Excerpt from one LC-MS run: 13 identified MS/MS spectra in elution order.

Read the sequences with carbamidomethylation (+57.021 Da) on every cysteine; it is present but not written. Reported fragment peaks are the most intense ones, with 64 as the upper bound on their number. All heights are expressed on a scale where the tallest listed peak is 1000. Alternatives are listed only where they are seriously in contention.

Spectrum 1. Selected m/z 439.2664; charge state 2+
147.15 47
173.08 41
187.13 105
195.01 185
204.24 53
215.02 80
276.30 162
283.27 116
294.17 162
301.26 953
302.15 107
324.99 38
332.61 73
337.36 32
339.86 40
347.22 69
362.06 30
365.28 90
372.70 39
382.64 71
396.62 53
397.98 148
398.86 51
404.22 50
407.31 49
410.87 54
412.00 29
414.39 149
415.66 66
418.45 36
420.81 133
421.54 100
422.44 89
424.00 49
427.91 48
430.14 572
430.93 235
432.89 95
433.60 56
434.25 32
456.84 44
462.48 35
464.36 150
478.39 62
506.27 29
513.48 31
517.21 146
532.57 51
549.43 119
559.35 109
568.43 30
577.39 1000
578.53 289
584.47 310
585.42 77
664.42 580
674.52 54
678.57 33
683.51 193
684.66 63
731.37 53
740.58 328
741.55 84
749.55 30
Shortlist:
#1 HGVAVIPGK	secure, 99%
Marked peaks:
y(1)	147.15
y(2)-NH3	187.13
y(2)	204.24
b(3)-H2O	276.30
y(3)-H2O	283.27
b(3)	294.17
y(3)	301.26
b(4)-H2O	347.22
b(4)	365.28
y(4)	414.39
parent-H2O++	430.14
b(5)	464.36
y(5)	513.48
a(6)	549.43
b(6)-H2O	559.35
b(6)	577.39
b(6) isotope	578.53
y(6)	584.47
y(6) isotope	585.42
b(7)	674.52
y(7)	683.51
y(7) isotope	684.66
y(8)	740.58
y(8) isotope	741.55

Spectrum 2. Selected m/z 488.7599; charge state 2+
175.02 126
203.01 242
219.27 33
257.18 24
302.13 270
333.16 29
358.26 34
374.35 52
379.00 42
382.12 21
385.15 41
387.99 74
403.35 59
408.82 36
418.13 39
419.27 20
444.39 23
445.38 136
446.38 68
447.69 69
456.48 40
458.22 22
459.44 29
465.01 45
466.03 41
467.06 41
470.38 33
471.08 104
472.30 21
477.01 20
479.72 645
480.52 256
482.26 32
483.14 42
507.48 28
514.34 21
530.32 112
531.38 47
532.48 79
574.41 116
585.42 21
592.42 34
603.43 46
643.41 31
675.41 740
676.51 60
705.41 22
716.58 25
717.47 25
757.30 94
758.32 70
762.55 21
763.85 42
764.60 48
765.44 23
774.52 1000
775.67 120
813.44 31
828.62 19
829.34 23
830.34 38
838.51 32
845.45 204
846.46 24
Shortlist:
#1 MAVTEANLK	secure, 99%
Marked peaks:
a(2)	175.02
b(2)	203.01
b(3)	302.13
y(3)	374.35
b(4)	403.35
y(4)	445.38
parent-H2O++	479.72
b(5)-H2O	514.34
y(5)	574.41
b(6)-H2O	585.42
b(6)	603.43
y(6)	675.41
y(6) isotope	676.51
y(7)	774.52
y(7) isotope	775.67
b(8)-NH3	813.44
y(8)-NH3	828.62
b(8)	830.34
y(8)	845.45
y(8) isotope	846.46

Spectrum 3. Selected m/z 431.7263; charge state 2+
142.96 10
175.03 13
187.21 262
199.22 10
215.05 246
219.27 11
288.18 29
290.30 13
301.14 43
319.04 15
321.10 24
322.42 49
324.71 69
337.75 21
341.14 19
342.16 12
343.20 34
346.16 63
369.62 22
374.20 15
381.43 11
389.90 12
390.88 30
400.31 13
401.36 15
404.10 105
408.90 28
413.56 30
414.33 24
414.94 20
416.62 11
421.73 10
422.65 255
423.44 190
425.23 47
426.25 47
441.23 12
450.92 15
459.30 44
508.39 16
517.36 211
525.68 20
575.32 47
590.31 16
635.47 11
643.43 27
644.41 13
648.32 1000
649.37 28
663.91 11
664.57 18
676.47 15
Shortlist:
#1 TLMLNDR	secure, 99%
Marked peaks:
a(2)	187.21
b(2)	215.05
y(5)++	324.71
b(3)	346.16
y(3)	404.10
parent-H2O++	422.65
b(4)	459.30
y(4)	517.36
y(5)	648.32
y(5) isotope	649.37

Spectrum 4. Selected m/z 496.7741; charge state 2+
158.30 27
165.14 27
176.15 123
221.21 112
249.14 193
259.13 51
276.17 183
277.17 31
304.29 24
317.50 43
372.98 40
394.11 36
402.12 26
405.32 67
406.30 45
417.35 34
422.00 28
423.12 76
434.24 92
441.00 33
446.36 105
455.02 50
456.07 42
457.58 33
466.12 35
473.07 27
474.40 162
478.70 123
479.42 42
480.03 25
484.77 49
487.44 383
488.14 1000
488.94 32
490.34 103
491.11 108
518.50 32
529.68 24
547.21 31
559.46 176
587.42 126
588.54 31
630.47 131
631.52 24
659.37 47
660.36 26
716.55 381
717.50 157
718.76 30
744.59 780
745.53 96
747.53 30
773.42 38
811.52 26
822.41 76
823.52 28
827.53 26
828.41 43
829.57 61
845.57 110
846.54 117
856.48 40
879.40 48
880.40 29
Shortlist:
#1 FTNALEAVK	secure, 99%
Marked peaks:
a(2)	221.21
b(2)	249.14
b(4)-NH3	417.35
b(4)	434.24
y(4)	446.36
parent-H2O++	488.14
y(5)	559.46
y(6)	630.47
y(6) isotope	631.52
b(6)-NH3	659.37
b(6)-NH3 isotope	660.36
y(7)	744.59
y(7) isotope	745.53
b(7)	747.53
y(8)-H2O	827.53
b(8)-NH3	829.57
y(8)	845.57
b(8)	846.54

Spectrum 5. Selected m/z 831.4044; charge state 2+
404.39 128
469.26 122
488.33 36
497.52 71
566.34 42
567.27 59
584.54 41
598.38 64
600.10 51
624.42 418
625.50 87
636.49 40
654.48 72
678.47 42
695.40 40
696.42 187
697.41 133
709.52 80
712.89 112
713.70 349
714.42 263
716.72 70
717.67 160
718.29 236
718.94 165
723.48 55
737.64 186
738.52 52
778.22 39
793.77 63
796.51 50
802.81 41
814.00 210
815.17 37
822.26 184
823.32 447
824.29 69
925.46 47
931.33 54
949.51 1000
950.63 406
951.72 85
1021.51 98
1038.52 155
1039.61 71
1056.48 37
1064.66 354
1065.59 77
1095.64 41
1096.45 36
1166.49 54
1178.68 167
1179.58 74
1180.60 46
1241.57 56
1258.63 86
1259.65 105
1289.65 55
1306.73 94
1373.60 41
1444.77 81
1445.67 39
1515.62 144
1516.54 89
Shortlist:
#1 LLEQNDPDLGYDAAK	secure, 99%
Marked peaks:
y(4)	404.39
y(5)	567.27
b(5)	598.38
y(6)	624.42
y(6) isotope	625.50
b(6)-H2O	695.40
b(6)-NH3	696.42
y(13)-H2O++	709.52
b(6)	713.70
y(7)	737.64
y(7) isotope	738.52
b(8)	925.46
y(9)	949.51
y(9) isotope	950.63
b(9)-NH3	1021.51
b(9)	1038.52
b(9) isotope	1039.61
y(10)	1064.66
y(10) isotope	1065.59
b(10)	1095.64
y(11)	1178.68
y(11) isotope	1179.58
b(11)-NH3	1241.57
b(11)	1258.63
y(12)-NH3	1289.65
y(12)	1306.73
b(12)	1373.60
b(13)	1444.77
b(13) isotope	1445.67
b(14)	1515.62
b(14) isotope	1516.54

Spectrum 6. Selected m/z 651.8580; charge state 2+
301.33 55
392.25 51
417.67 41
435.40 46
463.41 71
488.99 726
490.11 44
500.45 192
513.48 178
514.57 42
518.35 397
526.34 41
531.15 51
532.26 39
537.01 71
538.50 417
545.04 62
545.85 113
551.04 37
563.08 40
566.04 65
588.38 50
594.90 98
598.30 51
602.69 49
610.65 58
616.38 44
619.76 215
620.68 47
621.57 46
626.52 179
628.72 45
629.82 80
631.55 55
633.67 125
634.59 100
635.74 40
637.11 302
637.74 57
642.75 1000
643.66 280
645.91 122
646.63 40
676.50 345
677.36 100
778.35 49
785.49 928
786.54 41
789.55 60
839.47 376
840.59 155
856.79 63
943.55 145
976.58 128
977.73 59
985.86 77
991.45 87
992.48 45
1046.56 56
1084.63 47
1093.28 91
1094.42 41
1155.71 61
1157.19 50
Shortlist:
#1 VLM[Oxidation]SAPLSAELR	secure, 98%
Marked peaks:
b(5)-H2O	500.45
b(5)	518.35
y(10)++	545.85
parent-H2O++	642.75
y(7)	785.49
y(7) isotope	786.54
y(8)-NH3	839.47
y(8)-NH3 isotope	840.59
y(9)	943.55

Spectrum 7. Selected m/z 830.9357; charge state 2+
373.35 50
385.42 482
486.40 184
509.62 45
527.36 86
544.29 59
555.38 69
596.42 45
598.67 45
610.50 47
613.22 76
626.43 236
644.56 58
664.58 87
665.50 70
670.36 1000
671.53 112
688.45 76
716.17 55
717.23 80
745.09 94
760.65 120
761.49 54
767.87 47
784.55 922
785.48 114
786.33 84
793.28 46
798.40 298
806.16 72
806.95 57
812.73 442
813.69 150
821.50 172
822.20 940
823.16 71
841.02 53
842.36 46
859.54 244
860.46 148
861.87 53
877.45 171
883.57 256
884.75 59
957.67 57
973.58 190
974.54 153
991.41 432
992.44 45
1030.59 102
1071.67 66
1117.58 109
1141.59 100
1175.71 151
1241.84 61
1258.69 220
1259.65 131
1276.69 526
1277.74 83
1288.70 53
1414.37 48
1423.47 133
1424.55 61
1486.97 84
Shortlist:
#1 ATLSGNSFVNPSTPIR	secure, 99%
Marked peaks:
b(4)	373.35
y(3)	385.42
y(4)	486.40
b(6)-NH3	527.36
b(6)	544.29
y(5)-H2O	555.38
b(7)-H2O	613.22
y(6)	670.36
y(6) isotope	671.53
y(13)++	688.45
y(14)++	745.09
y(7)	784.55
y(7) isotope	785.48
parent-H2O++	822.20
b(9)-H2O	859.54
b(9)	877.45
y(8)	883.57
y(8) isotope	884.75
b(10)-H2O	973.58
b(10)	991.41
b(10) isotope	992.44
y(9)	1030.59
b(11)-NH3	1071.67
y(10)	1117.58
b(12)	1175.71
b(13)-H2O	1258.69
b(13)	1276.69
b(13) isotope	1277.74
y(12)	1288.70
b(15)	1486.97

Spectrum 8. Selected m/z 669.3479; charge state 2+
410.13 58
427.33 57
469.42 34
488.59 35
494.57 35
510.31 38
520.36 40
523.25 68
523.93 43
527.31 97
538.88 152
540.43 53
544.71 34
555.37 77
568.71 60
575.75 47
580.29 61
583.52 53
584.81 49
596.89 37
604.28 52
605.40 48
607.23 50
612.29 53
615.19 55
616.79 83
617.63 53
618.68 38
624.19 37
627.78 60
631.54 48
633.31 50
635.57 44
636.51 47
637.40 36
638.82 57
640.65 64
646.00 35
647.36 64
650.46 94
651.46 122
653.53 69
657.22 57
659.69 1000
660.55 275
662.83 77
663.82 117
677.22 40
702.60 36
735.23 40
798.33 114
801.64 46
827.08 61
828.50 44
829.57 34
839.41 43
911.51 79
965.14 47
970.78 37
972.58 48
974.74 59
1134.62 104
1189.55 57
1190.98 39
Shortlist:
#1 ANAVALGNYLM[Oxidation]GK	probable, 90%
Marked peaks:
b(5)-NH3	410.13
b(5)	427.33
b(6)-NH3	523.25
b(6)	540.43
b(7)-NH3	580.29
y(7)	798.33
y(8)	911.51
b(11)	1134.62

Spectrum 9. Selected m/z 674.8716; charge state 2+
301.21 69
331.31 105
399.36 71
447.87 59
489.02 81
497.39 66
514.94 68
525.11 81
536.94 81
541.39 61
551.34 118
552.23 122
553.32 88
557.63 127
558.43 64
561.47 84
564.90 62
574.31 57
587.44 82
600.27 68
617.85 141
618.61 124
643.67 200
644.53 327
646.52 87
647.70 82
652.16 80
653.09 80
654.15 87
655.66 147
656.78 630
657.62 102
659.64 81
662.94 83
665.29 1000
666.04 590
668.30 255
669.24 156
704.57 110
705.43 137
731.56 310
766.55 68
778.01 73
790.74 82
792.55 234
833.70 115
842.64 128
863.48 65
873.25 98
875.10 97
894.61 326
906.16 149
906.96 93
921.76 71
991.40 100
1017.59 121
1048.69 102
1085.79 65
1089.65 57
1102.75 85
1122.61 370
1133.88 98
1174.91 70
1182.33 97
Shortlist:
#1 IIDLYSSPDVVK	probable, 90%
Marked peaks:
y(8)++	447.87
y(5)	557.63
b(5)-H2O	600.27
y(6)	644.53
b(6)	705.43
y(7)	731.56
b(7)	792.55
y(8)	894.61
b(10)-H2O	1085.79
y(10)	1122.61
a(11)	1174.91

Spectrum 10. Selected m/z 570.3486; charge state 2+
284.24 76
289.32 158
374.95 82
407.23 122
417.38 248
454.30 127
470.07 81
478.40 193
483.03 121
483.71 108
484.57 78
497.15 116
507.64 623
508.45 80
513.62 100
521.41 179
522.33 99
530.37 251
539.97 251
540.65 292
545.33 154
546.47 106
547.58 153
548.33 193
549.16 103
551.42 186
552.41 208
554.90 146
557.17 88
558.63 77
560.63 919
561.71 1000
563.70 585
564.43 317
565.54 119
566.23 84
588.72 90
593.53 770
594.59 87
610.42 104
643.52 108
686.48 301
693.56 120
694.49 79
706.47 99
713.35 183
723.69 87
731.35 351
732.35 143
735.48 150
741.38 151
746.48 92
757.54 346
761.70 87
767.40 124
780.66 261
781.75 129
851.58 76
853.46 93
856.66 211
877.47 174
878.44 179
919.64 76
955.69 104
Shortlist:
#1 IAVVNLLQNR	secure, 99%
Marked peaks:
b(3)	284.24
y(2)	289.32
y(3)	417.38
y(8)++	478.40
y(4)	530.37
parent-H2O++	561.71
b(6)-NH3	593.53
b(6)-NH3 isotope	594.59
y(5)	643.52
b(7)	723.69
y(6)	757.54
b(8)	851.58
y(7)	856.66
y(8)	955.69

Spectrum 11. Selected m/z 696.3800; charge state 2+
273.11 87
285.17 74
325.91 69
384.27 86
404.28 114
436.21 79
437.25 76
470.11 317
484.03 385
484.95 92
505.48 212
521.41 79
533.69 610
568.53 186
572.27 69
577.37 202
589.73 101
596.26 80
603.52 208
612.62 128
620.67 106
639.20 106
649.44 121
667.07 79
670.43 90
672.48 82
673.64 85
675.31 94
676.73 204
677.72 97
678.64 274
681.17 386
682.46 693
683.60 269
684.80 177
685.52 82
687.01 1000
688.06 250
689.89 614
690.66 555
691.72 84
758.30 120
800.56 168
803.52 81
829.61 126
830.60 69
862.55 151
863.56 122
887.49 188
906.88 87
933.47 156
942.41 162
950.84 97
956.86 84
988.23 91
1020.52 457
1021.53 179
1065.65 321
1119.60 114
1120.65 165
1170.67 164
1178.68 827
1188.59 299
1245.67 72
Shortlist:
#1 NVLDFNAITSIGK	secure, 99%
Marked peaks:
y(4)	404.28
y(5)	505.48
y(10)++	533.69
b(5)-NH3	572.27
y(7)-NH3	672.48
b(6)-H2O	685.52
parent-H2O++	687.01
y(8)	803.52
b(8)	887.49
y(9)-NH3	933.47
y(9)	950.84
y(10)	1065.65
b(11)-H2O	1170.67
y(11)	1178.68
b(11)	1188.59
b(12)	1245.67

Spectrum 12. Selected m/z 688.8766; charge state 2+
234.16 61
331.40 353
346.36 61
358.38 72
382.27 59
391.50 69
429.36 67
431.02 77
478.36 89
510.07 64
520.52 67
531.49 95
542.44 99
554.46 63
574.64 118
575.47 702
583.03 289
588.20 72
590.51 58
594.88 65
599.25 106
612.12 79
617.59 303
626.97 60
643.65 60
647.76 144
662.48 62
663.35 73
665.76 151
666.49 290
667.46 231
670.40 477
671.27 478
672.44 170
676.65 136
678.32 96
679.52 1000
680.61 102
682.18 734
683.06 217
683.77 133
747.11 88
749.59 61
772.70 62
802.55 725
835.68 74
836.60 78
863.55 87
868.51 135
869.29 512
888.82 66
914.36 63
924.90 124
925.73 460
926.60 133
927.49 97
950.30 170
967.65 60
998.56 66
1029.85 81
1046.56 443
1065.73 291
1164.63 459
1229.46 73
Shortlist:
#1 LVVDDFLPFPSK	secure, 99%
Marked peaks:
y(2)	234.16
y(3)	331.40
y(4)	478.36
b(5)	542.44
y(5)	575.47
y(10)++	583.03
parent-H2O++	679.52
b(7)	802.55
y(7)	835.68
b(9)	1046.56
y(9)	1065.73
y(10)	1164.63

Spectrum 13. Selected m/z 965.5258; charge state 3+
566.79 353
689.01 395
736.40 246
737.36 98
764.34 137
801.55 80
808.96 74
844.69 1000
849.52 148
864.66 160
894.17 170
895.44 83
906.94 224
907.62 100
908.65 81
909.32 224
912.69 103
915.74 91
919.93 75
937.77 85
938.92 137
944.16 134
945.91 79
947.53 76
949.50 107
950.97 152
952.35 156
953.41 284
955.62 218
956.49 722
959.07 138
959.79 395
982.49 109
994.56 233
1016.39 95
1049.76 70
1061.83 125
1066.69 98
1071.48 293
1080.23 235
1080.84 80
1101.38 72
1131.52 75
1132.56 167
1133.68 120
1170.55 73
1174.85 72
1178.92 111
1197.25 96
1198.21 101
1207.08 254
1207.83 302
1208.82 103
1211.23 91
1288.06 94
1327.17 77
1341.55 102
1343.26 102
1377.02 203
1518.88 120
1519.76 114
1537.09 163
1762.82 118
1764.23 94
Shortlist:
#1 IPIEVLLEATKPTLPFPWLPETDM[Oxidation]K	probable, 90%
Marked peaks:
y(9)++	566.79
y(11)++	689.01
y(6)	736.40
y(6) isotope	737.36
y(14)++	844.69
y(7)	849.52
b(8)	907.62
y(16)++	959.07
parent-H2O+++	959.79
y(17)++	994.56
b(19)++	1080.23
y(9)	1132.56
y(9) isotope	1133.68
b(11)	1207.83
b(11) isotope	1208.82
b(14)	1518.88
b(14) isotope	1519.76

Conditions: Sample conditions: organism: Glycine max. Digested with trypsin. Acquired on LTQ Orbitrap. The fragment scans are low resolution (about ±0.5 m/z).